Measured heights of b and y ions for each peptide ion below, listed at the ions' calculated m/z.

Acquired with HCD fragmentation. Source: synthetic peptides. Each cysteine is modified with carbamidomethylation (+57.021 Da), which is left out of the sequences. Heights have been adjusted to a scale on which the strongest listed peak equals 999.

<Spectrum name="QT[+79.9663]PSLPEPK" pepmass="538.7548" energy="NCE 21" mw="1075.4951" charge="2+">
<Mz>147.113 244.166 310.080 373.208 384.219 470.261 583.345 607.249 670.377 767.430 833.344</Mz>
<intensity>50 619 340 40 380 999 120 50 60 659 100</intensity>
<assignment>"y1" "y2" "b2" "y3" "y7(2+)" "y4" "y5" "b5" "y6" "y7" "b7"</assignment>
</Spectrum>

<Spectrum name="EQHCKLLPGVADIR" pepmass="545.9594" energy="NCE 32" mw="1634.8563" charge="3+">
<Mz>175.119 258.108 288.203 364.208 395.167 398.692 403.230 420.751 455.234 474.267 555.198 573.336 621.355 630.357 683.293 689.885 727.410 796.377 840.494 909.461 953.578</Mz>
<intensity>50 30 769 460 50 80 30 20 60 120 40 80 20 320 70 50 999 120 50 140 20</intensity>
<assignment>"y1" "b2" "y2" "y7(2+)" "b3" "b6(2+)" "y3" "y8(2+)" "b7(2+)" "y4" "b4" "y5" "y11(2+)" "y6" "b5" "y12(2+)" "y7" "b6" "y8" "b7" "y9"</assignment>
</Spectrum>

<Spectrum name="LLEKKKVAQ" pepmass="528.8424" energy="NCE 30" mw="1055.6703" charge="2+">
<Mz>147.076 218.114 227.175 317.182 351.237 356.218 415.758 420.289 445.277 455.808 472.300 573.372 701.467 740.503 830.509 839.571 910.608</Mz>
<intensity>999 270 390 30 70 60 480 40 140 210 779 270 290 50 569 150 270</intensity>
<assignment>"y1" "y2" "b2" "y3" "y6(2+)" "b3" "y7(2+)" "b7(2+)" "y4" "b8(2+)" "y8(2+)" "y5" "y6" "b6" "y7" "b7" "b8"</assignment>
</Spectrum>

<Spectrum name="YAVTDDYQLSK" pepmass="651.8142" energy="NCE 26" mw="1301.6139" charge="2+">
<Mz>147.113 234.145 235.108 334.176 347.229 435.224 475.287 485.230 534.764 550.251 638.351 665.278 753.378 868.405 956.400 969.452 1068.521 1139.558</Mz>
<intensity>30 140 999 160 70 50 30 30 110 10 90 10 110 360 10 989 629 160</intensity>
<assignment>"y1" "y2" "b2" "b3" "y3" "b4" "y4" "y8(2+)" "y9(2+)" "b5" "y5" "b6" "y6" "y7" "b8" "y8" "y9" "y10"</assignment>
</Spectrum>

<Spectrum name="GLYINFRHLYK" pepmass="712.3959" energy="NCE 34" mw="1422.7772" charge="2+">
<Mz>147.113 171.113 310.176 334.176 423.260 447.260 489.269 501.269 545.811 557.811 560.319 627.343 639.343 683.885 716.420 863.489 864.473 977.532 1001.532 1090.616 1114.616 1253.679 1277.679</Mz>
<intensity>320 180 509 450 90 30 70 290 150 150 100 240 90 30 120 270 380 999 420 589 270 330 80</intensity>
<assignment>"y1" "b2" "y2" "b3" "y3" "b4" "y7(2+)" "b8(2+)" "y8(2+)" "b9(2+)" "y4" "y9(2+)" "b10(2+)" "y10(2+)" "y5" "y6" "b7" "y7" "b8" "y8" "b9" "y9" "b10"</assignment>
</Spectrum>

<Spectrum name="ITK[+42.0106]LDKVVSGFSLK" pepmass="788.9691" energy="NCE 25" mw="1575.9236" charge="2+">
<Mz>147.113 215.139 260.197 347.229 385.245 498.329 551.319 613.356 638.351 681.903 732.427 737.419 741.451 836.488 840.519 939.587 964.583 1079.609 1192.694 1362.799 1430.825</Mz>
<intensity>420 50 60 200 320 220 200 300 340 999 959 739 70 370 330 260 260 599 420 70 90</intensity>
<assignment>"y1" "b2" "y2" "y3" "b3" "b4" "y5" "b5" "y6" "y12(2+)" "y13(2+)" "y7" "b6" "y8" "b7" "b8" "y9" "y10" "y11" "y12" "b13"</assignment>
</Spectrum>

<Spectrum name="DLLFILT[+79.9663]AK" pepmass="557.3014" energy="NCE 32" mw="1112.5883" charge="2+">
<Mz>147.113 218.150 229.118 342.202 489.271 512.248 625.332 772.400 885.485</Mz>
<intensity>190 60 999 400 110 120 380 569 270</intensity>
<assignment>"y1" "y2" "b2" "b3" "b4" "y4" "y5" "y6" "y7"</assignment>
</Spectrum>

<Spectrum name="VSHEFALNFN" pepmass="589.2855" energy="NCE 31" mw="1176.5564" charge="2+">
<Mz>133.061 280.129 324.167 449.725 453.209 600.278 671.315 784.399 854.404 898.442 1045.510</Mz>
<intensity>639 440 130 50 330 310 999 569 30 739 70</intensity>
<assignment>"y1" "y2" "b3" "b8(2+)" "b4" "b5" "b6" "b7" "y7" "b8" "b9"</assignment>
</Spectrum>

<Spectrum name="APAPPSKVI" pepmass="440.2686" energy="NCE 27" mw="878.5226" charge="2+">
<Mz>132.102 169.097 231.170 240.134 320.705 325.187 337.187 356.224 359.265 374.721 404.750 446.297 521.272 543.350 640.403 649.367 711.440 748.435 808.493</Mz>
<intensity>70 669 50 320 689 20 40 40 20 30 280 10 20 220 999 80 250 50 20</intensity>
<assignment>"y1" "b2" "y2" "b3" "y6(2+)" "b7(2+)" "b4" "y7(2+)" "y3" "b8(2+)" "y8(2+)" "y4" "b6" "y5" "y6" "b7" "y7" "b8" "y8"</assignment>
</Spectrum>

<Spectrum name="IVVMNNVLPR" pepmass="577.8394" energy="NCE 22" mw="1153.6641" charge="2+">
<Mz>175.119 213.160 272.172 312.228 356.709 385.256 422.229 443.269 471.763 484.324 521.297 557.312 598.367 671.354 712.410 770.423 843.451 883.507 942.519 1041.587</Mz>
<intensity>40 799 529 280 20 260 40 40 470 80 80 30 110 60 340 90 519 100 999 60</intensity>
<assignment>"y1" "b2" "y2" "b3" "y6(2+)" "y3" "y7(2+)" "b4" "y8(2+)" "y4" "y9(2+)" "b5" "y5" "b6" "y6" "b7" "y7" "b8" "y8" "y9"</assignment>
</Spectrum>

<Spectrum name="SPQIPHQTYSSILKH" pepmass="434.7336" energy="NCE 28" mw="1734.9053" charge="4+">
<Mz>156.077 185.092 199.132 255.674 284.172 299.190 313.151 342.706 397.256 405.216 424.237 426.235 437.567 445.230 474.761 510.340 526.762 570.278 597.372 607.320 655.846 684.404 847.467 948.515</Mz>
<intensity>999 140 40 60 220 50 40 80 420 70 30 100 120 80 60 120 90 90 220 80 220 190 100 100</intensity>
<assignment>"y1" "b2" "y3(2+)" "y4(2+)" "y2" "y5(2+)" "b3" "y6(2+)" "y3" "y10(3+)" "y7(2+)" "b4" "y11(3+)" "b8(2+)" "y8(2+)" "y4" "b9(2+)" "b10(2+)" "y5" "y10(2+)" "y11(2+)" "y6" "y7" "y8"</assignment>
</Spectrum>

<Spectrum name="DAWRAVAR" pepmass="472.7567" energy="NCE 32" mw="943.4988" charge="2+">
<Mz>175.119 187.071 246.156 286.685 345.224 373.151 379.725 415.243 416.262 529.252 600.289 699.357 770.394</Mz>
<intensity>210 40 40 20 40 10 40 999 180 30 40 80 110</intensity>
<assignment>"y1" "b2" "y2" "y5(2+)" "y3" "b3" "y6(2+)" "y7(2+)" "y4" "b4" "b5" "b6" "b7"</assignment>
</Spectrum>